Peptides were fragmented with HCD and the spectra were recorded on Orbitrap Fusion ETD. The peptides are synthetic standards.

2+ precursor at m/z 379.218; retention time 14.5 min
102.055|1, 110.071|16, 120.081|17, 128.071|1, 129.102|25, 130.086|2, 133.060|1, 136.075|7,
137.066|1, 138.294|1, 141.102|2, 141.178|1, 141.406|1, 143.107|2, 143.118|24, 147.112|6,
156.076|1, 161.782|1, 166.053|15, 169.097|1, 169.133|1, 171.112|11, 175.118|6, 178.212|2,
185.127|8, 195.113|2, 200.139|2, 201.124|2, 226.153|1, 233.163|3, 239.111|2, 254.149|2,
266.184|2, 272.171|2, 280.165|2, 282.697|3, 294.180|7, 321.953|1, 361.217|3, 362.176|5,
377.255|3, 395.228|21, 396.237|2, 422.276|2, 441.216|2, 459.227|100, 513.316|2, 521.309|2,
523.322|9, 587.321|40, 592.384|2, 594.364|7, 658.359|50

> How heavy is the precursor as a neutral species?
Computed: 756.421 Da. Method: (m/z − 1.00728) × 2.

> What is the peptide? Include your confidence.
VAKPPVM[+15.9949]
Confidence: firm

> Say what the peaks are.
y(1)-CH4SO = 102.055, a(2) = 143.118, y(1) = 166.053, b(2) = 171.112, internal-PP = 195.113, internal-AK = 200.139, y(2)-CH4SO = 201.124, internal-KP = 226.153, internal-PPV = 294.180, y(3) = 362.176, y(4)-CH4SO = 395.228, y(4)-CH4SO iso1 = 396.237, internal-KPPV = 422.276, y(4)-H2O = 441.216, y(4) = 459.227, y(5)-CH4SO = 523.322, y(5) = 587.321, b(6) = 592.384, y(6)-CH4SO = 594.364, y(6) = 658.359

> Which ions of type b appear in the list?
b2 and b6.